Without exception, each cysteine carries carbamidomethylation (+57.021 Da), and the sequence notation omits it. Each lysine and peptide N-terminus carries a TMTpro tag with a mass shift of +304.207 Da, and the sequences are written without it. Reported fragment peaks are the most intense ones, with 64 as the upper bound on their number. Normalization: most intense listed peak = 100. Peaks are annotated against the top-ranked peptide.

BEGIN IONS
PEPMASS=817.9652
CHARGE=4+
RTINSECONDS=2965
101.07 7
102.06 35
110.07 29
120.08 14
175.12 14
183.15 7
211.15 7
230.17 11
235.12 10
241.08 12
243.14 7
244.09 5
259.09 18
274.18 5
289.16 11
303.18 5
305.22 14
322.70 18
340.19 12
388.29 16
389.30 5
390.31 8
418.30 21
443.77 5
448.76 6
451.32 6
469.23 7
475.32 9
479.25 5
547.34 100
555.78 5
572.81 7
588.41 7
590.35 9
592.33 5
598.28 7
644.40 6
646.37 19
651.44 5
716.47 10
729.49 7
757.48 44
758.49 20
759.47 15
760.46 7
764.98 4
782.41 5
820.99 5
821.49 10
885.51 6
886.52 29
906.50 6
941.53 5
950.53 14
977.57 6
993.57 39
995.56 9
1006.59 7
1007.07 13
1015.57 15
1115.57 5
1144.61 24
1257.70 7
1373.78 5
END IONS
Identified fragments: {"y1+": 175.12, "y2+": 303.18, "y5+": 646.37, "y6+": 759.47, "y7++": 448.76, "y8+": 993.57, "y11++": 820.99, "y12++": 885.51, "y14++": 1006.59, "b1+": 418.30, "b2+": 547.34, "b3+": 644.40, "b4+": 757.48, "b5+": 886.52, "b6+": 1015.57, "b7+": 1144.61, "b8+": 1257.70, "y13-NH3++": 941.53, "a1+": 390.31, "a4+": 729.49, "internal PL-CO": 183.15, "internal PL": 211.15, "internal PH": 235.12, "internal EE-H2O": 241.08, "internal LE": 243.14, "internal EN": 244.09, "internal EE": 259.09, "internal EPL": 340.19, "internal EPLE": 469.23, "internal PHIM": 479.25, "internal PHIML": 592.33, "imm(Q)": 101.07, "imm(E)": 102.06, "imm(H)": 110.07, "tag ion": 305.22, "y11++ 13C": 821.49}
Best candidate: LEPLEEEIIEENTKPHIMLVQR
P(correct): 99%
Modifications: only the fixed ones
Elemental formula: C133[13C]14H244N32[15N]4O44S
Precursor error: +8.6 ppm
Protein match: N-terminal EF-hand calcium-binding protein 1 (Necab1, Q8BG18)
Protein positions: 235-256
Taxon: Mus musculus
Neutral mass: 3267.832 Da
Residues the ladder does not order: I9-E10, N12-K14, M18-V20

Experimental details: The sample was sourced from Mus musculus. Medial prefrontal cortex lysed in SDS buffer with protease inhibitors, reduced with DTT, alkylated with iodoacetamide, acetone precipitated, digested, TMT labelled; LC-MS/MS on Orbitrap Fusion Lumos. The sample: material: medial prefrontal cortex. Digested with trypsin. Instrument of acquisition: Orbitrap Fusion Lumos.